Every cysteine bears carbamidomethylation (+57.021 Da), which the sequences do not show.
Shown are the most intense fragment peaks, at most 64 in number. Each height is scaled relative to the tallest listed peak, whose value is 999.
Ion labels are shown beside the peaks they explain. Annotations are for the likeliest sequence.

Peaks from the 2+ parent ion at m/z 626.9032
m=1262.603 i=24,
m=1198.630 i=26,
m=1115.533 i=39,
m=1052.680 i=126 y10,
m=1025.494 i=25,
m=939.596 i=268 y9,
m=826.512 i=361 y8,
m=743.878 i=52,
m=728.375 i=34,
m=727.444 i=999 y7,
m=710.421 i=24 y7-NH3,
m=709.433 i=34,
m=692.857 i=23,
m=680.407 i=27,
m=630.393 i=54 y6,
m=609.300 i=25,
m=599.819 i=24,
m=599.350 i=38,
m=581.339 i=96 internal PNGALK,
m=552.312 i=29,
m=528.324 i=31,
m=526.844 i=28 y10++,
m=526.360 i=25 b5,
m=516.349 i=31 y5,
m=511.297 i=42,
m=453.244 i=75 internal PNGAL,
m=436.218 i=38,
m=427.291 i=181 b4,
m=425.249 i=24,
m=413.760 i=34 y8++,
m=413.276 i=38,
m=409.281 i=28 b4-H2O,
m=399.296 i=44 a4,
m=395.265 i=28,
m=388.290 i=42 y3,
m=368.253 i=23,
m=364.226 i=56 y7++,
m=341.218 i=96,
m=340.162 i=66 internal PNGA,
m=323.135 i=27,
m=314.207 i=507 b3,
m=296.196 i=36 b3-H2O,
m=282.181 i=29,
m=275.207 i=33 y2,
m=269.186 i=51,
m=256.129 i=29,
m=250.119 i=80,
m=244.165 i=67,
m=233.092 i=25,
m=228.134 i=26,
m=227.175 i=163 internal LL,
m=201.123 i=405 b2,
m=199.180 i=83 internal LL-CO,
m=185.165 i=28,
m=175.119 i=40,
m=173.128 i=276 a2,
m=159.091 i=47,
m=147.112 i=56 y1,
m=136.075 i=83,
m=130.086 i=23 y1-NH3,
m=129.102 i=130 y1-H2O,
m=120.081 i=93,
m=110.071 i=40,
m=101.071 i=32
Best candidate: SLLLVPNGALKK (confidence 99%)
Modified residues: none; Theoretical neutral mass: 1251.7915 Da; Precursor error: +0.3 ppm; Bond coverage: 9 of 11; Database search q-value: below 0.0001; Source protein: COMM domain-containing protein 7 (COMMD7, Q86VX2); Residues: 74-85; Neutral mass: 1251.792 Da; Residues the ladder does not order: S1-L2, G8-A9

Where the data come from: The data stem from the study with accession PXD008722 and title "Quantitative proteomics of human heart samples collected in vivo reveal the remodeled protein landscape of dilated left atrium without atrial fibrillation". Material from Homo sapiens was analysed. Experimental condition: material: right atrium biopsy; clinical group: mitral valve regurgitation; fraction: 6. Proteins were proteolysed with trypsin. Spectra were acquired by HCD fragmentation; the instrument was Q Exactive.